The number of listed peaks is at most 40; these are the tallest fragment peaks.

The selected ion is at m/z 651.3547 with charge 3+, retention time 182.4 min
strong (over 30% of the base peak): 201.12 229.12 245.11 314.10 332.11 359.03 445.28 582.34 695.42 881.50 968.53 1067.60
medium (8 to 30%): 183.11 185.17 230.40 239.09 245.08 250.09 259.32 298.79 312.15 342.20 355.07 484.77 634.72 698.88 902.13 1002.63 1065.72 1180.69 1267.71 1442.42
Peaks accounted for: 445.28 [y(5)+]; 582.34 [y(6)+]; 695.42 [y(7)+]; 881.50 [y(8)+]; 968.53 [y(9)+]; 484.77 [y(9)++]; 1067.60 [y(10)+]; 1180.69 [y(11)+]; 1267.71 [y(12)+]; 698.88 [y(13)++]; 229.12 [b(2)+]; 342.20 [b(3)+]; 201.12 [a(2)+]; 245.08 [DE internal]; 314.10 [DES-H2O internal]; 332.11 [DES internal]
Sequence: LDLVDESLVSWLHGLGAK
Match confidence: 99%
Monoisotopic mass: 1951.0415 Da; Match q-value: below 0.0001; Protein: Glycerophosphoryl diester phosphodiesterase (ugpQ, Q8KG89); Species: Chlorobaculum tepidum

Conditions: organism=Chlorobaculum tepidum TLS. The sample: material: whole cell lysate; time: 40 hours post incubation. Digestion protease: trypsin. Fragmentation type: HCD.